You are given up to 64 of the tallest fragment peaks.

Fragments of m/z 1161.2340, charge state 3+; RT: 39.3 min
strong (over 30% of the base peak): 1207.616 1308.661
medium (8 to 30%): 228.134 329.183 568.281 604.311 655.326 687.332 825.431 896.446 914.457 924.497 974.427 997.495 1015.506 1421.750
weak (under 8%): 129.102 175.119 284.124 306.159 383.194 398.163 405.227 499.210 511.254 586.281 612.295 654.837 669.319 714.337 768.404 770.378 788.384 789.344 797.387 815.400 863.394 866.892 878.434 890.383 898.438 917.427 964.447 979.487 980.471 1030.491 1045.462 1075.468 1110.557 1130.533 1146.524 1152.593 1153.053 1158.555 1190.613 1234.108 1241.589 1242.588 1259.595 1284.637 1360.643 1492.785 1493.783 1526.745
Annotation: y(1) at 175.119 | b(2) at 228.134 | internal-PGE at 284.124 | y(2) at 306.159 | b(3) at 329.183 | internal-PGEV at 383.194 | y(3) at 405.227 | y(11) 2+ at 604.311 | y(12) 2+ at 654.837 | y(5) at 655.326 | b(8) at 714.337 | y(6) at 768.404 | b(9)-H2O at 797.387 | b(9) at 815.400 | y(7) at 825.431 | b(10)-H2O at 896.446 | b(10) at 914.457 | y(8) at 924.497 | b(11)-H2O at 997.495 | b(11) at 1015.506 | y(10) at 1110.557 | y(11) at 1207.616 | y(23) 2+ at 1234.108 | y(24) 2+ at 1284.637 | y(12) at 1308.661 | y(13) at 1421.750 | y(14) at 1492.785 | y(14) isotope at 1493.783 | b(16) at 1526.745
Call: VQTPSGGSTVTPDGEIYDGKALTPGEVGISYVMR (prob. 55%) or VQTPSGGSTVTPNGEIYDGQALTPGEVGISYVMR as its M+1 isotope (prob. 35%)
More than one sequence is compatible with the scan.
Observed mass: 3480.680 Da

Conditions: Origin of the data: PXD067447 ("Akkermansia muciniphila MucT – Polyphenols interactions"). Sampled organism(s): Akkermansia muciniphila ATCC BAA-835. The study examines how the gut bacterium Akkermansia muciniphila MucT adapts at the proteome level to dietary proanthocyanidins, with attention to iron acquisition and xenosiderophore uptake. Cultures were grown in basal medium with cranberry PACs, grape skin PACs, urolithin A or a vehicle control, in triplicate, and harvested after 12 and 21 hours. Sample conditions: strain: MucT (ATCC BAA-835); material: cells; medium: basal medium; treatment: vehicle control; time: 21 h. Proteolytic enzyme: trypsin. The mass spectrometer used was Orbitrap Exploris 480, with HCD as the fragmentation method.